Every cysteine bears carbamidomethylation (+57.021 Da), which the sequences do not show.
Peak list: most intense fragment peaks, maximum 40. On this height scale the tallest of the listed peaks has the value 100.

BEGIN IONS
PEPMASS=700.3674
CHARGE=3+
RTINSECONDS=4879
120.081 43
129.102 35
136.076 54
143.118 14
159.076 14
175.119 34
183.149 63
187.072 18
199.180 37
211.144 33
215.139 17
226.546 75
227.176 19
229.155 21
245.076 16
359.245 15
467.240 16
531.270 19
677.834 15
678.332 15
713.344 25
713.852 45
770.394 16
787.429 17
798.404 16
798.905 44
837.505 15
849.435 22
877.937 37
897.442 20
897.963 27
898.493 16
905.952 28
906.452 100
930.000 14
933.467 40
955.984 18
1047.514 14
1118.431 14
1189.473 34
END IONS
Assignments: y(8) at 933.467; y(8)++ at 467.240; y(9) at 1047.514; b(2) at 227.176; y(1)-H2O at 129.102; y(14)-NH3++ at 798.404; a(2) at 199.180; imm. F at 120.081; imm. Y at 136.076
Candidate peptides:
- IIIM(+15.99)AFALYNPDEYKGPK [toss-up, 60%]

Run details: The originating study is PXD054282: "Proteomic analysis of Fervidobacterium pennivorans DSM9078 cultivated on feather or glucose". The sample under study is from Fervidobacterium pennivorans DSM 9078. The protease here was trypsin. The measurements were made on Orbitrap Exploris 480.